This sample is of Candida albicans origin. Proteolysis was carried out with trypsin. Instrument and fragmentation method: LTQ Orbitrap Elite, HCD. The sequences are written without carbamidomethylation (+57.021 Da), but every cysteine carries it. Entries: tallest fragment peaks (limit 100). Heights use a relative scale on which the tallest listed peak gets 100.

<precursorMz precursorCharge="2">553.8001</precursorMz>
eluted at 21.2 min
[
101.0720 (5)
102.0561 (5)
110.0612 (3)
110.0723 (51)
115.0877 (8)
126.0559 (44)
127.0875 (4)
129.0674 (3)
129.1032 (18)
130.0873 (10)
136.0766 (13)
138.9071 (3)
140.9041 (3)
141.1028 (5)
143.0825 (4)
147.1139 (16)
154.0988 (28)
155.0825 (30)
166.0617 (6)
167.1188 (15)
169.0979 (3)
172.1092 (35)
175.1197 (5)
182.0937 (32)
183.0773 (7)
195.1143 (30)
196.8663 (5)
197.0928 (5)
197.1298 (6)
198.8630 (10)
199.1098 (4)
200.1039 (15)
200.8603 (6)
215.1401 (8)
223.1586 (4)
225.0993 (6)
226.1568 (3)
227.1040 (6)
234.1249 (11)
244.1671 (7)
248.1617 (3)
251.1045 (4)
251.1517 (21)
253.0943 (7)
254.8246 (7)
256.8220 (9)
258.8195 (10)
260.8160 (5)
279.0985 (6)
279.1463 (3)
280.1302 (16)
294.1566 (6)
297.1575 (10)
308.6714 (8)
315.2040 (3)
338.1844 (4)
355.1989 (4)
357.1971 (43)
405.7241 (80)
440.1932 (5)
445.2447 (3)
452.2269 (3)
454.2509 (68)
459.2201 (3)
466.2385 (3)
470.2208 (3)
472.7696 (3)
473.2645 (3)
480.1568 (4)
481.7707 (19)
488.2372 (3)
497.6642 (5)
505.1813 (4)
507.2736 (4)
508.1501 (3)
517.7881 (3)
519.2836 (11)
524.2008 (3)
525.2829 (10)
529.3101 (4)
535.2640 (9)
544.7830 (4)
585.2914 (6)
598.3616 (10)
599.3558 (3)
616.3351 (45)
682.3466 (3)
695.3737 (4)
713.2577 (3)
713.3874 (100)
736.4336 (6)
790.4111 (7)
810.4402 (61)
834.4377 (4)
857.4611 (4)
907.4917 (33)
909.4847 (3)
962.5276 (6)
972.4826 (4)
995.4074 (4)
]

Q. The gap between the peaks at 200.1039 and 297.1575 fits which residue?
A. For a gap of 97.0536, the match is proline (P), with residue mass 97.0528.

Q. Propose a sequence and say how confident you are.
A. QAPPPPPSSTK (99%)

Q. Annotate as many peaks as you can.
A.
a1 101.0720
y1-H2O 129.1032
y1-NH3 130.0873
int(AP-CO) 141.1028
y1 147.1139
int(PP-CO) 167.1188
int(AP) 169.0979
a2 172.1092
b2-H2O 182.0937
b2-NH3 183.0773
int(PP) 195.1143
b2 200.1039
y2 248.1617
b3-H2O 279.1463
b3-NH3 280.1302
b3 297.1575
y6^2+ 308.6714
y7^2+ 357.1971
y8^2+ 405.7241
y9-H2O^2+ 445.2447
y9^2+ 454.2509
y5 519.2836
y6 616.3351
y7-H2O 695.3737
y7 713.3874
y8 810.4402
y9 907.4917

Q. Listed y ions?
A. y1, y2, y5, y6, y7, y8 and y9.

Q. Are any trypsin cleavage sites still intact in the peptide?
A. It has none.

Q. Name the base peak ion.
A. The signal at m/z 713.3874 is annotated y7: the last 7 residues (PPPSSTK), charge 1+.

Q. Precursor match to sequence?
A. Error +8.0 ppm vs. calculated m/z 553.7957.